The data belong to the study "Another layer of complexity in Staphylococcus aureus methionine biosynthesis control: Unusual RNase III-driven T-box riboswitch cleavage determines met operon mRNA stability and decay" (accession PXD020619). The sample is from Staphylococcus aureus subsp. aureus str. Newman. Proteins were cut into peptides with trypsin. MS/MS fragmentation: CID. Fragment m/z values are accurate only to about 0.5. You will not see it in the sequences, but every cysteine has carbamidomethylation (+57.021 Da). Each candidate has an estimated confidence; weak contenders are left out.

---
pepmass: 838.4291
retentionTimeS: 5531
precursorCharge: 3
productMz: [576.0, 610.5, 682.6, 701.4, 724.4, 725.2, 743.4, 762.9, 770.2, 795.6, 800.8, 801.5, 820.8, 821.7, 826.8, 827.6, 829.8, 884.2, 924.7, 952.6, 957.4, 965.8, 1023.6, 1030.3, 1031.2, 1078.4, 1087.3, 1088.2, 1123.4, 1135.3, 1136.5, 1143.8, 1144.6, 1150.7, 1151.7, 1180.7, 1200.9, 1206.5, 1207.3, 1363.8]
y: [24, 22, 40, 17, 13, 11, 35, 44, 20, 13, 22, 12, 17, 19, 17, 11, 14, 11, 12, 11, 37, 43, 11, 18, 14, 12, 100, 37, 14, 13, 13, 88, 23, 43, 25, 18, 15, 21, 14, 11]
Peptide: ININEYDIHK[+8.0142]DPESLNPMINK[+8.0142] - 0.99
Mods: a heavy SILAC label on K10 and a heavy SILAC label on K21
Elemental formula: C97[13C]12H173N25[15N]4O36S
Theoretical neutral mass: 2512.2603 Da
Precursor error: +2.1 ppm
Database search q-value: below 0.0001
Order not shown by the fragments: K10-D11, P12-E13, S14-L15, P17-I19, N20-K21
Identified fragments:
576.0 y10++
610.5 y5
682.6 b11++
701.4 y12++
724.4 y6
762.9 y19+++
770.2 y13++
795.6 b13++
800.8 y20+++
826.8 y14++
884.2 y15++
924.7 y8
952.6 b16++
957.4 b8-H2O
965.8 y16++
1030.3 y17++
1087.3 y18++
1123.4 b19++
1143.8 y19++
1150.7 y10
1151.7 y10 isotope
1200.9 y20++
1363.8 b11